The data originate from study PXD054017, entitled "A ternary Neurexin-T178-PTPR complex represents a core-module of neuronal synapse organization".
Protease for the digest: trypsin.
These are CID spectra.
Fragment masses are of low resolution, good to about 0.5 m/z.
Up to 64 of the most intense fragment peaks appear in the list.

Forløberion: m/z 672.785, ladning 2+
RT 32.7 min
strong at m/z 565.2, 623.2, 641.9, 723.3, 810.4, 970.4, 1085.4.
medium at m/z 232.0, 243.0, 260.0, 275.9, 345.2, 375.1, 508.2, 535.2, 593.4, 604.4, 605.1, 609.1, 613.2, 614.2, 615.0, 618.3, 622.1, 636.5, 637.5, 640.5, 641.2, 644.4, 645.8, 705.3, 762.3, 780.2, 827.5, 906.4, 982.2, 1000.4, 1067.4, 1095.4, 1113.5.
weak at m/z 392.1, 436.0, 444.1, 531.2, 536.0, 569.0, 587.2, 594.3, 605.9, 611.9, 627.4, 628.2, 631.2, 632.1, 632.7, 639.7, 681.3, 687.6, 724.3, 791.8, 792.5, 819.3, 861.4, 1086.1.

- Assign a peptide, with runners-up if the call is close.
    VC(cam)DC(cam)SGTGYLGR (very strong)

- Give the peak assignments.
  y(2) or a(2) = 232.0; b(2) = 260.0; y(3) = 345.2; b(3) = 375.1; y(4) = 508.2; b(4) = 535.2; y(5) = 565.2; y(11)-H2O++ = 614.2; b(5) = 622.1; y(11)++ = 623.2; y(7)-H2O = 705.3; y(7) = 723.3; y(7) isotope = 724.3; b(7)-H2O = 762.3; b(7) = 780.2; y(8) = 810.4; b(8)-H2O = 819.3; y(9) = 970.4; b(9)-H2O = 982.2; b(9) = 1000.4; y(10)-H2O = 1067.4; y(10) = 1085.4; b(10)-H2O = 1095.4; b(10) = 1113.5

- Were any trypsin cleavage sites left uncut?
  Zero.